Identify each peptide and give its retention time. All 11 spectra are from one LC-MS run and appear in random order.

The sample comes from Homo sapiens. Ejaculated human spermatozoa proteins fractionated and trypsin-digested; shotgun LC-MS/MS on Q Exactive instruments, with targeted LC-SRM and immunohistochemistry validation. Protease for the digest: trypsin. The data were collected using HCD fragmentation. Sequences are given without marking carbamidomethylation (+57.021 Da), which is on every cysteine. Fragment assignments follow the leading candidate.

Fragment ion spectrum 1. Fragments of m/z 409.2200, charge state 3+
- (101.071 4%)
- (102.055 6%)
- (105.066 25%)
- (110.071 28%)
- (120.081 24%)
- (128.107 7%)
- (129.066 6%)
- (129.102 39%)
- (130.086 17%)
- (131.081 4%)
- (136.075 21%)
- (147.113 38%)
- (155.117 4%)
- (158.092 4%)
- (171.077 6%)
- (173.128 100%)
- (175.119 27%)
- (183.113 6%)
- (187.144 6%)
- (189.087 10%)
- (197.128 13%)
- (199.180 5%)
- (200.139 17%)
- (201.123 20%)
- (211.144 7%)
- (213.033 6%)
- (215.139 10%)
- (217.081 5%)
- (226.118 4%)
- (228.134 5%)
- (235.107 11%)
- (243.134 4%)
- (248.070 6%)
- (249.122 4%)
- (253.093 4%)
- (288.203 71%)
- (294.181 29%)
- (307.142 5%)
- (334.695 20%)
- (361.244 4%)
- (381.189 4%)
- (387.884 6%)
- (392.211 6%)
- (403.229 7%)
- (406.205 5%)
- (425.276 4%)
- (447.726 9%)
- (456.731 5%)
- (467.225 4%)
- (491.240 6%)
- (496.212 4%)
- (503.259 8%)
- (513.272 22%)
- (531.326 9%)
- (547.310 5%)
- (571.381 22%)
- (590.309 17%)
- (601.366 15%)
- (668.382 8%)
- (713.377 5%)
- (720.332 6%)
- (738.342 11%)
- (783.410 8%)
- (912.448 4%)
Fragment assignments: 175.119: y1+ +R; 288.203: y2+ +L; 403.229: y3+ +D; 531.326: y4+ +K; 668.382: y5+ +H; 334.695: y5++; 783.410: y6+ +D; 392.211: y6++; 912.448: y7+ +E; 456.731: y7++; 513.272: y8++ +L; 201.123: b2+ +SI; 158.092: y1-NH3+; 447.726: y7-H2O++; 183.113: b2-H2O+; 173.128: a2+; 215.139: internal LE-CO; 243.134: internal LE; 253.093: internal DH; 381.189: internal DHK; 496.212: internal DHKD; 102.055: imm(E); 110.071: imm(H)
Putative peptide: SILEDHKDLR (prob. 0.90)
tR = 103.6 min

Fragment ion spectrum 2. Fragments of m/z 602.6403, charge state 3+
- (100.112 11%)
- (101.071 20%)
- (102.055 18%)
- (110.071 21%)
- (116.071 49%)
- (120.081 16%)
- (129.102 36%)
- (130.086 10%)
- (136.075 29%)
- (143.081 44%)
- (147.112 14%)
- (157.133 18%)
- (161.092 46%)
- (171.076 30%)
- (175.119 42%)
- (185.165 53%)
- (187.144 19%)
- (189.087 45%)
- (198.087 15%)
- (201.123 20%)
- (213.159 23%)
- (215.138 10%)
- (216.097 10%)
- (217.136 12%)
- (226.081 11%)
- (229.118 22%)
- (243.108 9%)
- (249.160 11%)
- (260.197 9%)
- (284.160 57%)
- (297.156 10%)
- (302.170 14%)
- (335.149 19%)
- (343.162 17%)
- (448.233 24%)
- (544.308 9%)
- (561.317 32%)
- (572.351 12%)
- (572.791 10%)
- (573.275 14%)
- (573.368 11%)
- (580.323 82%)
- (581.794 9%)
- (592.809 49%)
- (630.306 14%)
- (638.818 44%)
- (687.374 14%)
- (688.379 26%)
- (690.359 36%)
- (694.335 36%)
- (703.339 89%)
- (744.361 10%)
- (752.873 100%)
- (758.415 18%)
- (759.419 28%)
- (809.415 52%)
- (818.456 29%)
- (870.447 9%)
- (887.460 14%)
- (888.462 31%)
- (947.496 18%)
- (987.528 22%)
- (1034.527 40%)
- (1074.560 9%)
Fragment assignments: 175.119: y1+ +R; 335.149: y2+ +C; 448.233: y3+ +L; 561.317: y4+ +L; 690.359: y5+ +E; 818.456: y6+ +K; 947.496: y7+ +E; 1034.527: y8+ +S; 581.794: y9++ +Q; 638.818: y10++ +N; 703.339: y11++ +E; 752.873: y12++ +V; 809.415: y13++ +L; 189.087: b2+ +ST; 302.170: b3+ +L; 572.791: y9-H2O++; 630.306: y10-NH3++; 694.335: y11-H2O++; 744.361: y12-NH3++; 171.076: b2-H2O+; 284.160: b3-H2O+; 161.092: a2+; 185.165: internal LV-CO; 187.144: internal TL-CO; 198.087: internal QS-H2O; 201.123: internal VE-CO; 213.159: internal LV; 215.138: internal TL; 216.097: internal QS; 229.118: internal VE; 243.108: internal NQ; 343.162: internal VEN; 101.071: imm(Q); 102.055: imm(E)
Putative peptide: STLVENQSEKELLCR (prob. 0.99)
tR = 199.6 min

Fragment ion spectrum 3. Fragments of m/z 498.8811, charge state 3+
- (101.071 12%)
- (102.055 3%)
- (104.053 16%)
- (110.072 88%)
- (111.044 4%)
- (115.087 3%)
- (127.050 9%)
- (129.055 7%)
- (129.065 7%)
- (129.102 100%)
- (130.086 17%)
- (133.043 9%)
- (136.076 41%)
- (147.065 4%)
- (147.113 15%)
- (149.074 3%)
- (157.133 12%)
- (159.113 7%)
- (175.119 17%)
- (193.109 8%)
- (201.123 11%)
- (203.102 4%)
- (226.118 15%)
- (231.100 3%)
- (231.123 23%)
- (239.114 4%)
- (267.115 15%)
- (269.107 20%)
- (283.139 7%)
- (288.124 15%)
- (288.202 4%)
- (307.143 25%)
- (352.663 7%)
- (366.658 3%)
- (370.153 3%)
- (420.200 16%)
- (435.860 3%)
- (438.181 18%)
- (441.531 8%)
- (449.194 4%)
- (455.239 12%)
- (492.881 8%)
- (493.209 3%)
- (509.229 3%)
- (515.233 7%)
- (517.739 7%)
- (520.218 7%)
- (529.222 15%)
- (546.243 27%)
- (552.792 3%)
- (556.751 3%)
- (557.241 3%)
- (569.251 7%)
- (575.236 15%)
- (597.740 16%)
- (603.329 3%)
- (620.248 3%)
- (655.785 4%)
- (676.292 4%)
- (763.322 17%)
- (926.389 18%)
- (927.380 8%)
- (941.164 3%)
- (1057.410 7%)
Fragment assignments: 147.113: y1+ +K; 307.143: y2+ +C; 438.181: y3+ +M; 575.236: y4+ +H; 288.124: y4++; 676.292: y5+ +T; 763.322: y6+ +S; 926.389: y7+ +Y; 1057.410: y8+ +M; 597.740: y9++ +H; 441.531: y10+++ +K; 569.251: b5+; 366.658: b6++ +Y; 529.222: b9++ +STH; 129.102: y1-H2O+; 130.086: y1-NH3+; 283.139: b3-H2O+; 420.200: b4-H2O+; 520.218: b9-H2O++; 492.881: p-H2O+++; 493.209: p-NH3+++; 239.114: internal TH; 269.107: internal HM; 370.153: internal THM; 104.053: imm(M); 110.072: imm(H); 133.043: imm(C(cam)); 136.076: imm(Y)
Putative peptide: GDKHMYSTHMCK (prob. 0.99)
tR = 42.1 min

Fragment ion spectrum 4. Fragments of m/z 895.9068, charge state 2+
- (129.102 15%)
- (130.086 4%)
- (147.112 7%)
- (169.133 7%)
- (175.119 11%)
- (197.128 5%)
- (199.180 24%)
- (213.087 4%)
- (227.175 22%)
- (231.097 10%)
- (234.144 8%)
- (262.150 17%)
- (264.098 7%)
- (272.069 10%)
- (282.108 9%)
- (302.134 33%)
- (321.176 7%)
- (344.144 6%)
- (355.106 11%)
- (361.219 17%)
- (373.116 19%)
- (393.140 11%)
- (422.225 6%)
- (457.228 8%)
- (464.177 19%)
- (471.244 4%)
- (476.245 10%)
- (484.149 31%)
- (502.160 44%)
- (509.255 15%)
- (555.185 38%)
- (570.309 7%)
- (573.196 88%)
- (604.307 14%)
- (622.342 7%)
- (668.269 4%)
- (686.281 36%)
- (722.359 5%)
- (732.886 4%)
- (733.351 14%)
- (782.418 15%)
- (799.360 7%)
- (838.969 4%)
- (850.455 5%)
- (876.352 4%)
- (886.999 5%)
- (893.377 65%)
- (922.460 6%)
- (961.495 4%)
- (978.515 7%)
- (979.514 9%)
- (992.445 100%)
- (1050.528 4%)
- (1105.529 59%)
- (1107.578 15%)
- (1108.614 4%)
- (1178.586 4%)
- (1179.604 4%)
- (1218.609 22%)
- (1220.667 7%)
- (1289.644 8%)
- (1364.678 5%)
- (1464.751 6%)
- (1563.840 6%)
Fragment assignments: 175.119: y1+ +R; 262.150: y2+ +S; 361.219: y3+ +V; 476.245: y4+ +D; 604.307: y5+ +Q; 733.351: y6+ +E; 893.377: y7+ +C; 992.445: y8+ +V; 1105.529: y9+ +I; 1218.609: y10+ +L; 1289.644: y11+ +A; 272.069: b2+ +[Gln->pyro-Glu]-QC; 373.116: b3+ +T; 502.160: b4+ +E; 573.196: b5+ +A; 686.281: b6+ +L; 799.360: b7+ +I; 876.352: y7-NH3+; 355.106: b3-H2O+; 484.149: b4-H2O+; 555.185: b5-H2O+; 668.269: b6-H2O+; 199.180: internal LI-CO; 213.087: internal TE-H2O; 227.175: internal LI; 231.097: internal TE; 302.134: internal TEA
Putative peptide: [Gln->pyro-Glu]-QCTEALIVCEQDVSR (prob. 0.99)
tR = 277.2 min

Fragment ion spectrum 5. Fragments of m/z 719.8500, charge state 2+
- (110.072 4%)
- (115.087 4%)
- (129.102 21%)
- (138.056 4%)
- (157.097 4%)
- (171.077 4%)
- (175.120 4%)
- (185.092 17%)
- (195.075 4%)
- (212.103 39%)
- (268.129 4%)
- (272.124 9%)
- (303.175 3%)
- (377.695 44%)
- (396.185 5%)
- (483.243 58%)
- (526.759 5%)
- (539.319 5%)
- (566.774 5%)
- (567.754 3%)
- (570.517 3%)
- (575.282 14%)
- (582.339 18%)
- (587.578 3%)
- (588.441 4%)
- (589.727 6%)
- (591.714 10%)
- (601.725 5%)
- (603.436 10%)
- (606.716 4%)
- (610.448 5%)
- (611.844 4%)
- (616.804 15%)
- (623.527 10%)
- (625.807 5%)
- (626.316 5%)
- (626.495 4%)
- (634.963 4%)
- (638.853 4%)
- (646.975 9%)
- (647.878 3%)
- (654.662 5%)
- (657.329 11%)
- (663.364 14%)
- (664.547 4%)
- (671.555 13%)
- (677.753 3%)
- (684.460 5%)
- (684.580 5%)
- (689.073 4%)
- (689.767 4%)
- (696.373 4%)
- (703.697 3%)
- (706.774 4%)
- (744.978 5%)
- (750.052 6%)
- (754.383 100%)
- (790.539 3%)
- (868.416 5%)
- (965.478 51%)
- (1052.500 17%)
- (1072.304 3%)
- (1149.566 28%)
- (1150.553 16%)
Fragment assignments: 175.120: y1+ +R; 303.175: y2+ +Q; 657.329: y5+ +PEQ; 754.383: y6+ +P; 377.695: y6++; 868.416: y7+ +N; 965.478: y8+ +P; 483.243: y8++; 1052.500: y9+ +S; 526.759: y9++; 1149.566: y10+ +P; 575.282: y10++; 625.807: y11++ +T; 566.774: y10-NH3++; 616.804: y11-H2O++; 171.077: b2-H2O+; 272.124: b3-H2O+; 157.097: internal PS-CO; 185.092: internal PS; 212.103: internal PN; 396.185: internal PSPN
Putative peptide: TSTPSPNPPEQQR (prob. 0.99)
tR = 73.6 min

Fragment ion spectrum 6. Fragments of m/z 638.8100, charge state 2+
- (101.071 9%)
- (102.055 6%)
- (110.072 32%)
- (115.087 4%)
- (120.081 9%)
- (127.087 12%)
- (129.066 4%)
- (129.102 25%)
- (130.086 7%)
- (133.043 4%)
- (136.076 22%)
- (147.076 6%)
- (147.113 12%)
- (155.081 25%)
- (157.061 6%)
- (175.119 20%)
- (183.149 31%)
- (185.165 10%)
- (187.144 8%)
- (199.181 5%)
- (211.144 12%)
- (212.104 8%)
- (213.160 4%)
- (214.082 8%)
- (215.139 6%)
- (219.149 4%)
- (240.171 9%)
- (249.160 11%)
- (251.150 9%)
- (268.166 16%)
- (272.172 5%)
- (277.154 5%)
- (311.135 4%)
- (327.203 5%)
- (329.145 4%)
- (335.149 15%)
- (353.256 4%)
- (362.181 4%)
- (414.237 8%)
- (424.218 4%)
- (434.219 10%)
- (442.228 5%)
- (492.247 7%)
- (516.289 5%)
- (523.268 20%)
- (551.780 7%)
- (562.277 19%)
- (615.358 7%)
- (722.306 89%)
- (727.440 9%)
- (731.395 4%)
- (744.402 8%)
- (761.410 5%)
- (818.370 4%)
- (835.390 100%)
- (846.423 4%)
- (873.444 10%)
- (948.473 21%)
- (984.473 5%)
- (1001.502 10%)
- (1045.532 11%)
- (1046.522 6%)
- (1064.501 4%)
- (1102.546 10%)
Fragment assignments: 175.119: y1+ +R; 335.149: y2+ +C; 434.219: y3+ +V; 562.277: y4+ +Q; 722.306: y5+ +C; 835.390: y6+ +L; 948.473: y7+ +I; 1045.532: y8+ +P; 523.268: y8++; 1102.546: y9+ +G; 551.780: y9++; 329.145: b4+; 442.228: b5+ +I; 818.370: y6-NH3+; 157.061: b2-H2O+; 214.082: b3-H2O+; 311.135: b4-H2O+; 424.218: b5-H2O+; 147.076: a2+; 414.237: a5+; 127.087: internal GP-CO; 155.081: internal GP; 183.149: internal PI-CO; 211.144: internal PI; 268.166: internal GPI; 101.071: imm(Q); 133.043: imm(C(cam))
Putative peptide: SSGPILCQVCR (prob. 0.99)
tR = 171.1 min

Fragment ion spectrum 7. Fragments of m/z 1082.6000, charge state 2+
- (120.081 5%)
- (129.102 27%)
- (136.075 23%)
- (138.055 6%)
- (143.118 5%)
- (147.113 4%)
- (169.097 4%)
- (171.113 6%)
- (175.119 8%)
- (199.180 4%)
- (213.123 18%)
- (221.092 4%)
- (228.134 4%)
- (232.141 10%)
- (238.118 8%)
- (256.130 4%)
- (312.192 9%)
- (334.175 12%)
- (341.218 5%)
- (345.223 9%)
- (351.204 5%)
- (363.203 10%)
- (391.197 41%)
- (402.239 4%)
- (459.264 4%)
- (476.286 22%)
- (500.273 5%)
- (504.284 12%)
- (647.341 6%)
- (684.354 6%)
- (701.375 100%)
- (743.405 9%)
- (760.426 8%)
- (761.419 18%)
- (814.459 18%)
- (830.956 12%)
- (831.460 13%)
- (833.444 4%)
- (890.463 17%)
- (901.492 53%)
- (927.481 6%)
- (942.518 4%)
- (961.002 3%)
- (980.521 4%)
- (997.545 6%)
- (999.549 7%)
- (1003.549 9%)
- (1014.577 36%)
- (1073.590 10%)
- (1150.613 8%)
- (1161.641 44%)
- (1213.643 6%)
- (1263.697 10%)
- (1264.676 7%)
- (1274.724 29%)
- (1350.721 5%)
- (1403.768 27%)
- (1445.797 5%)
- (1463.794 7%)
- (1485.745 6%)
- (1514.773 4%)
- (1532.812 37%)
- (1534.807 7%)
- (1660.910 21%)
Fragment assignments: 175.119: y1+ +R; 232.141: y2+ +G; 345.223: y3+ +L; 701.375: y6+ +PCV; 814.459: y7+ +I; 901.492: y8+ +S; 1014.577: y9+ +L; 1161.641: y10+ +F; 1274.724: y11+ +L; 1403.768: y12+ +E; 1532.812: y13+ +E; 1660.910: y14+ +K; 830.956: y14++; 997.545: y17++ +YGI; 171.113: b2+ +GL; 334.175: b3+ +Y; 391.197: b4+ +G; 504.284: b5+ +I; 761.419: b7+ +KE; 890.463: b8+ +E; 1003.549: b9+ +L; 1150.613: b10+ +F; 1263.697: b11+ +L; 1350.721: b12+ +S; 684.354: y6-NH3+; 743.405: b7-H2O+; 1445.797: b13-H2O+; 143.118: a2+; 363.203: a4+; 476.286: a5+; 1073.590: p-H2O++; 221.092: internal YG; 500.273: internal IKEE; 120.081: imm(F); 136.075: imm(Y); 831.460: y14++ isotope
Putative peptide: GLYGIKEELFLSIPCVLGR (prob. 0.99)
tR = 398.4 min

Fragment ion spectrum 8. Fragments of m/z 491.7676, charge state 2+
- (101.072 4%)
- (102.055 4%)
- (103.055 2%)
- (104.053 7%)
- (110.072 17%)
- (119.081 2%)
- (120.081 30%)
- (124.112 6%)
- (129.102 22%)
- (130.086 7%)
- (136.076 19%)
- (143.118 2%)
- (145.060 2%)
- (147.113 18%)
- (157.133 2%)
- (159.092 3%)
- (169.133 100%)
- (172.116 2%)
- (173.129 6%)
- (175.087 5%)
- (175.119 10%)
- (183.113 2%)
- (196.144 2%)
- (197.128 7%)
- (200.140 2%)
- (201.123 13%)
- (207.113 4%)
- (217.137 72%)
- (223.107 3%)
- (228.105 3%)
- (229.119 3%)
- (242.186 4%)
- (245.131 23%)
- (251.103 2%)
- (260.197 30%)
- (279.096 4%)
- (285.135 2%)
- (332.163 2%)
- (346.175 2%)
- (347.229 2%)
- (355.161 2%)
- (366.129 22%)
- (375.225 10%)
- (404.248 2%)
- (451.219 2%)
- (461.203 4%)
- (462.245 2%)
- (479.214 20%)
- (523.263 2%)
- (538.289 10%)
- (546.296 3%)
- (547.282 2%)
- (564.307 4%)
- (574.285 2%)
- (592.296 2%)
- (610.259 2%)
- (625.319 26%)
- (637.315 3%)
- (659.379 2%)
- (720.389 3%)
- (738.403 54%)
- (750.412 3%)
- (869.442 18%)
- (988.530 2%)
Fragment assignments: 147.113: y1+ +K; 260.197: y2+ +L; 375.225: y3+ +D; 538.289: y4+ +Y; 625.319: y5+ +S; 738.403: y6+ +L; 869.442: y7+ +M; 245.131: b2+ +LM; 129.102: y1-H2O+; 130.086: y1-NH3+; 242.186: y2-H2O+; 720.389: y6-H2O+; 217.137: a2+; 173.129: internal LS-CO; 183.113: internal LS-H2O; 201.123: internal LS; 223.107: internal SY-CO; 229.119: internal DL; 251.103: internal SY; 279.096: internal YD; 332.163: internal MLS; 366.129: internal SYD; 479.214: internal LSYD; 104.053: imm(M); 136.076: imm(Y)
Putative peptide: LMLSYDLK (prob. 0.99)
tR = 257.2 min

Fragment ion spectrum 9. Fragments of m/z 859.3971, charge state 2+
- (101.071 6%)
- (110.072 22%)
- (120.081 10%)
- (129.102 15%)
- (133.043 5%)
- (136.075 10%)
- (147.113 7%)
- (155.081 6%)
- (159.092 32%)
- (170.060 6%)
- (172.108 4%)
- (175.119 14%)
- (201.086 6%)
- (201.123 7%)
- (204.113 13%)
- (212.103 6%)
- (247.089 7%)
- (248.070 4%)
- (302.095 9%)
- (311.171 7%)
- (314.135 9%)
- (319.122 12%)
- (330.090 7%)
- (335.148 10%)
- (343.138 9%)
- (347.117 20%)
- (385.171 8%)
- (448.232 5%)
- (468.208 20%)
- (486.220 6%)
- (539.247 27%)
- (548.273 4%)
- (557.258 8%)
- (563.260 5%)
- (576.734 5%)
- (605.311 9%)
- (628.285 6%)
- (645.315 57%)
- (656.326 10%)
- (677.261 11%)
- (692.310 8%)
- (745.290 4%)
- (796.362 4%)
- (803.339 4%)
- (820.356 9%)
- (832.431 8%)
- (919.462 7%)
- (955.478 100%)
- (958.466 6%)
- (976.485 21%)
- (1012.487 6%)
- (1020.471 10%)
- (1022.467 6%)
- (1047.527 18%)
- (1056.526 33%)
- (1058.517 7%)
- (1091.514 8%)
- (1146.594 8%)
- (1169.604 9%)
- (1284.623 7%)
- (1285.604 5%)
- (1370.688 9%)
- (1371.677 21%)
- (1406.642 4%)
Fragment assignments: 175.119: y1+ +R; 335.148: y2+ +C; 645.315: y5+ +PNV; 955.478: y8+ +PNV; 1056.526: y9+ +T; 1169.604: y10+ +L; 1284.623: y11+ +N[Deamidated]; 1371.677: y12+ +S; 347.117: b2+ +WC; 628.285: y5-NH3+; 745.290: b6-H2O+; 319.122: a2+; 212.103: internal PN; 248.070: internal CS; 311.171: internal PNV; 133.043: imm(C(cam)); 159.092: imm(W)
Putative peptide: WCSN[Deamidated]LTPNVPNVCR (prob. 0.95)
tR = 257.5 min

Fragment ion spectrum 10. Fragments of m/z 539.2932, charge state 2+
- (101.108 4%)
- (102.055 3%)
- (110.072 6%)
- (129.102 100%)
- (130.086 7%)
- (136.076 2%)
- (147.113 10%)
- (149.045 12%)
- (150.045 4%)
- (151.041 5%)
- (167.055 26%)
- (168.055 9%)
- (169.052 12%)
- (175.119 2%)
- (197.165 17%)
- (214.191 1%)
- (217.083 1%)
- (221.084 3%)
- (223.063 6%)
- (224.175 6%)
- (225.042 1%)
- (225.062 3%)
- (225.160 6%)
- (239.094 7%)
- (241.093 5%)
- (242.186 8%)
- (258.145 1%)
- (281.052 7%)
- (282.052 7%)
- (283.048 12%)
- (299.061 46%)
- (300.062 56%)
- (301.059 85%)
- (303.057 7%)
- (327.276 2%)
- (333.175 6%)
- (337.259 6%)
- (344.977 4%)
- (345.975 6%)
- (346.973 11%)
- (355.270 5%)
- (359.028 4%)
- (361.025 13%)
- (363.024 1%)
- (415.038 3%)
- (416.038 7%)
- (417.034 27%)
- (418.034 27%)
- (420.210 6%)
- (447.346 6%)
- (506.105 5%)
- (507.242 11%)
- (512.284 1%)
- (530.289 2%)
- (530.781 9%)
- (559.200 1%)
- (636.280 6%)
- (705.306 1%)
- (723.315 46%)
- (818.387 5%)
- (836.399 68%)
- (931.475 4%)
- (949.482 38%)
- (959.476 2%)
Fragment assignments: 147.113: y1+ +K; 333.175: y3+ +GE; 420.210: y4+ +S; 507.242: y5+ +S; 636.280: y6+ +E; 723.315: y7+ +S; 836.399: y8+ +I; 949.482: y9+ +L; 242.186: b2+ +KL; 355.270: b3+ +I; 931.475: b9+; 129.102: y1-H2O+; 130.086: y1-NH3+; 258.145: y2-H2O+; 705.306: y7-H2O+; 818.387: y8-H2O+; 224.175: b2-H2O+; 225.160: b2-NH3+; 337.259: b3-H2O+; 101.108: a1+; 214.191: a2+; 327.276: a3+; 530.289: p-H2O++; 530.781: p-NH3++; 102.055: imm(E)
Putative peptide: KLISESSGEK (prob. 0.99)
tR = 41.2 min

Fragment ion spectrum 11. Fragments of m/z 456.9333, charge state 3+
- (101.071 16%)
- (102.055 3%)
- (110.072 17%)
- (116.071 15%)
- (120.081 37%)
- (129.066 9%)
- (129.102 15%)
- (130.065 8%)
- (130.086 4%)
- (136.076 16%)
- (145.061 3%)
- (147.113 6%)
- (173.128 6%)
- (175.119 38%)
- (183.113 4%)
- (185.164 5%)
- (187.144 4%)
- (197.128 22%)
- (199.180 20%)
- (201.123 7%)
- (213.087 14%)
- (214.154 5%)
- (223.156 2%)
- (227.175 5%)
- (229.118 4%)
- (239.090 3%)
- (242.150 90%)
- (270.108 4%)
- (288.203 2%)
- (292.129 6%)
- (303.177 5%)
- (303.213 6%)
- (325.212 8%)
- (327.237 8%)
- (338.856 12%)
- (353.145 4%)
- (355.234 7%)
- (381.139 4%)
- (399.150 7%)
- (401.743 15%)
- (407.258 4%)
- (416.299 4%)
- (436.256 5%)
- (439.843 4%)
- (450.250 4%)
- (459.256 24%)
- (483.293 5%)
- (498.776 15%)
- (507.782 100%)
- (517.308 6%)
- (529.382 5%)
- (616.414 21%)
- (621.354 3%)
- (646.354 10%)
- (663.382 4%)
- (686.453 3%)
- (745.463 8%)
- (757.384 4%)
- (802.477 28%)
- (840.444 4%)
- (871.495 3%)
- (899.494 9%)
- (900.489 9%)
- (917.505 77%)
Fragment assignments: 175.119: y1+ +R; 303.213: y2+ +K; 416.299: y3+ +L; 529.382: y4+ +L; 616.414: y5+ +S; 745.463: y6+ +E; 802.477: y7+ +G; 401.743: y7++; 917.505: y8+ +N[Deamidated]; 459.256: y8++; 507.782: y9++ +P; 129.066: b2+ +GA; 242.150: b3+ +L; 355.234: b4+ +I; 899.494: y8-H2O+; 450.250: y8-H2O++; 498.776: y9-H2O++; 101.071: a2+; 214.154: a3+; 327.237: a4+; 173.128: internal SL-CO; 183.113: internal SL-H2O; 199.180: internal LI-CO; 201.123: internal SL; 213.087: internal PN[Deamidated]; 227.175: internal LI; 270.108: internal PN[Deamidated]G; 399.150: internal PN[Deamidated]GE; 102.055: imm(E)
Putative peptide: GALIPN[Deamidated]GESLLKR (prob. 0.99)
tR = 256.2 min